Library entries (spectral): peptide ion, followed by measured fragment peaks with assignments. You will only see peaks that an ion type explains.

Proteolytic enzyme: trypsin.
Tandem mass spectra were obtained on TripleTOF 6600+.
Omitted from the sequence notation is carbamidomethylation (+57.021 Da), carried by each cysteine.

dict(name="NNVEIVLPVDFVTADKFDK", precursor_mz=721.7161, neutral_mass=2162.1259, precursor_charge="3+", mz=[120.08, 201.10, 229.09, 324.19, 328.16, 342.20, 343.16, 440.18, 441.27, 457.20, 537.31, 652.33, 747.90, 797.43, 824.41, 909.98, 918.49, 923.49, 1185.59, 1284.63, 1381.70, 1494.77, 1706.93], intensity=[286, 238, 999, 191, 950, 238, 143, 208, 143, 143, 191, 193, 477, 381, 285, 143, 663, 191, 191, 143, 571, 337, 429], ann=["F immonium", "a2", "b2", "int VEI-H2O", "b3", "int VEI", "int NVE", "b4-NH3", "int VEIV", "b4", "y4", "y5", "y13^2", "y14^2", "y7", "y16-NH3^2", "y16^2", "y8", "y10", "y11", "y12", "y13", "y15"])
Estimated probability: 99%

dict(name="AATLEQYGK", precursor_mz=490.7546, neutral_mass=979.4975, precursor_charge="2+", mz=[115.08, 143.08, 204.14, 244.13, 367.20, 495.26, 614.31, 624.30, 737.38, 760.36, 820.41, 838.43], intensity=[205, 267, 68, 159, 114, 159, 91, 667, 571, 68, 91, 999], ann=["a2", "b2", "y2", "b3", "y3", "y4", "b6", "y5", "y6", "b7-NH3", "y7-H2O", "y7"])
Estimated probability: 99%

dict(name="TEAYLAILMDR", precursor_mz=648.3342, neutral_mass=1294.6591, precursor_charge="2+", mz=[231.10, 302.14, 534.27, 718.40, 831.47, 994.53, 1065.57], intensity=[375, 697, 617, 999, 876, 383, 876], ann=["b2", "b3", "y4", "y6", "y7", "y8", "y9"])
Estimated probability: 99%

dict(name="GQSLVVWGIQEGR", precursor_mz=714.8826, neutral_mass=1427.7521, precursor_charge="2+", mz=[186.09, 273.12, 300.19, 368.19, 386.20, 467.26, 485.28, 489.24, 584.34, 659.35, 845.43, 944.50, 1043.57, 1156.65, 1197.64, 1226.65, 1243.69], intensity=[102, 68, 68, 102, 68, 68, 68, 68, 136, 714, 587, 999, 509, 77, 68, 68, 238], ann=["b2", "b3", "int SLV", "b4-H2O", "b4", "b5-H2O", "b5", "y4", "b6", "y6", "y7", "y8", "y9", "y10", "b11", "y11-NH3", "y11"])
Estimated probability: 99%